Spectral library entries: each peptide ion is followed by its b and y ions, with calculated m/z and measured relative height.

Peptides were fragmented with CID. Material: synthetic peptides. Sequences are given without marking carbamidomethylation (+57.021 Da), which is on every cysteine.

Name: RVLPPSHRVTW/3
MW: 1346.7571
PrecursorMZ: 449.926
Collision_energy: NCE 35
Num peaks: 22
205.097 29 y1
233.660 21 b4 2+
282.187 8 b5 2+
306.145 17 y2
325.703 4 b6 2+
349.690 42 y5 2+
369.261 100 b3
394.232 8 b7 2+
405.213 4 y3
441.733 38 y7 2+
466.314 8 b4
472.283 29 b8 2+
490.259 29 y8 2+
521.817 29 b9 2+
561.314 29 y4
563.366 62 b5
572.341 75 b10 2+
596.335 8 y10 2+
650.398 17 b6
698.373 29 y5
785.405 21 y6
882.458 12 y7

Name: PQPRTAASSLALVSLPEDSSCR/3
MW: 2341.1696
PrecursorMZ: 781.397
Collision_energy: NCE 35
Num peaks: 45
405.217 1 b8 2+
422.182 2 y3
425.672 4 y7 2+
448.733 1 b9 2+
479.272 1 b4
482.214 2 y8 2+
505.275 1 b10 2+
509.214 2 y4
525.730 1 y9 2+
540.793 7 b11 2+
575.264 2 y10 2+
580.320 2 b5
597.336 17 b12 2+
624.241 2 y5
631.806 15 y11 2+
646.870 36 b13 2+
651.357 2 b6
667.324 3 y12 2+
690.386 24 b14 2+
722.394 4 b7
723.867 7 y13 2+
746.928 60 b15 2+
753.283 12 y6
767.383 2 y14 2+
809.426 2 b8
810.898 1 y15 2+
846.417 2 y16 2+
850.336 100 y7
859.975 2 b17 2+
881.936 2 y17 2+
896.458 1 b9
917.489 5 b18 2+
932.459 2 y18 2+
961.005 5 b19 2+
963.420 14 y8
1004.521 2 b20 2+
1009.543 3 b10
1010.510 1 y19 2+
1050.452 25 y9
1059.036 4 y20 2+
1080.580 2 b11
1084.536 2 b21 2+
1149.521 6 y10
1193.664 2 b12
1262.604 2 y11

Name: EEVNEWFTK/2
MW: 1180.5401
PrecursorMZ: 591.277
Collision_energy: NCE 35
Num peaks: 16
248.160 15 y2
259.092 6 b2
358.161 4 b3
395.229 48 y3
412.701 3 y6 2+
462.235 29 y7 2+
472.204 2 b4
526.756 2 y8 2+
581.308 100 y4
601.246 2 b5
710.351 32 y5
787.326 3 b6
824.394 54 y6
923.462 19 y7
934.394 3 b7
1035.442 5 b8

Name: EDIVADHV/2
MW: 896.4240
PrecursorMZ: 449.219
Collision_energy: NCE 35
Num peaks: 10
245.077 3 b2
255.145 3 y2
327.184 4 y6 2+
358.161 4 b3
370.172 19 y3
390.680 10 b7 2+
441.209 100 y4
457.229 1 b4
540.278 22 y5
653.362 4 y6

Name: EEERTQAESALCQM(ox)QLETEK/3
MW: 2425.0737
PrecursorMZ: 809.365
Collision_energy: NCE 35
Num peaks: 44
276.155 4 y2
377.203 49 y3
387.175 1 b6 2+
447.715 3 y7 2+
487.215 2 b8 2+
506.246 37 y4
511.745 7 y8 2+
530.731 6 b9 2+
544.236 1 b4
566.249 23 b10 2+
591.760 29 y9 2+
619.330 20 y5
622.791 23 b11 2+
645.284 1 b5
648.302 33 y10 2+
683.821 8 y11 2+
702.807 18 b12 2+
727.337 14 y12 2+
747.388 19 y6
766.836 19 b13 2+
773.342 5 b6
791.858 8 y13 2+
827.377 5 y14 2+
840.354 11 b14 2+
844.380 6 b7
894.424 26 y7
904.383 25 b15 2+
960.925 64 b16 2+
973.422 13 b8
1019.980 1 y17 2+
1022.482 26 y8
1025.446 100 b17 2+
1060.454 8 b9
1075.970 24 b18 2+
1084.502 4 y18 2+
1131.491 38 b10
1140.491 55 b19 2+
1149.023 1 y19 2+
1182.513 50 y9
1244.575 21 b11
1295.597 12 y10
1366.634 2 y11
1404.606 6 b12
1453.666 3 y12

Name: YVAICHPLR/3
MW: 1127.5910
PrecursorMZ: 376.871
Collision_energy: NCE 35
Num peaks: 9
263.139 14 b2
334.176 1 b3
341.676 4 y5 2+
385.256 2 y3
398.218 3 y6 2+
433.737 100 y7 2+
483.271 6 y8 2+
522.315 2 y4
682.345 1 y5

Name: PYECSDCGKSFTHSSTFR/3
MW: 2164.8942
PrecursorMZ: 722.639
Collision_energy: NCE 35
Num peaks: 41
261.123 11 b2
322.187 2 y2
367.683 4 y6 2+
390.166 12 b3
418.206 18 y7 2+
423.235 3 y3
491.741 3 y8 2+
510.267 9 y4
535.257 7 y9 2+
549.205 2 b9 2+
550.197 8 b4
592.721 7 b10 2+
597.299 22 y5
599.304 4 y10 2+
627.815 4 y11 2+
637.229 4 b5
666.255 4 b11 2+
707.830 26 y12 2+
716.779 14 b12 2+
734.358 19 y6
752.256 14 b6
765.344 8 y13 2+
785.308 13 b13 2+
808.860 24 y14 2+
828.825 12 b14 2+
835.406 13 y7
872.341 2 b15 2+
888.875 57 y15 2+
912.286 4 b7
922.864 1 b16 2+
953.396 100 y16 2+
969.308 2 b8
982.474 14 y8
996.399 5 b17 2+
1034.928 49 y17 2+
1069.506 13 y9
1097.403 5 b9
1197.601 1 y10
1331.503 1 b11
1414.653 1 y12
1432.551 1 b12

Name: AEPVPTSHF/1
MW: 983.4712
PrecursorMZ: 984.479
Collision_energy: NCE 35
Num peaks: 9
303.145 6 y2
390.177 5 y3
491.225 1 y4
494.261 1 b5
588.278 100 y5
682.341 5 b7
687.346 2 y6
784.399 76 y7
819.400 23 b8

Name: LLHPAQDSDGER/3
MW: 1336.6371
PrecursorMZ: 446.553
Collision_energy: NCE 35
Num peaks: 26
175.119 6 y1
227.175 8 b2
238.609 5 y4 2+
266.666 3 b5 2+
282.125 16 y5 2+
304.162 5 y2
330.695 100 b6 2+
339.638 13 y6 2+
361.183 64 y3
364.234 30 b3
388.208 85 b7 2+
403.667 10 y7 2+
431.725 91 b8 2+
476.210 92 y4
487.712 34 y9 2+
489.238 35 b9 2+
517.749 1 b10 2+
532.324 20 b5
556.242 23 y10 2+
563.242 44 y5
582.270 2 b11 2+
612.784 14 y11 2+
660.383 34 b6
678.269 59 y6
775.410 14 b7
862.442 2 b8

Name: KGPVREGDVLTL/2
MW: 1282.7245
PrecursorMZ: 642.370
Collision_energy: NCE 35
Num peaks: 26
233.150 11 y2
283.176 1 b3
346.234 1 y3
382.245 2 b4
420.222 14 b8 2+
445.302 2 y4
451.751 3 y8 2+
469.756 25 b9 2+
501.285 2 y9 2+
526.298 66 b10 2+
538.346 7 b5
549.811 8 y10 2+
560.329 5 y5
576.822 100 b11 2+
578.322 5 y11 2+
617.350 6 y6
667.389 4 b6
724.410 4 b7
746.393 7 y7
839.437 34 b8
902.494 6 y8
938.505 17 b9
1051.589 33 b10
1098.615 8 y10
1152.637 1 b11
1155.637 30 y11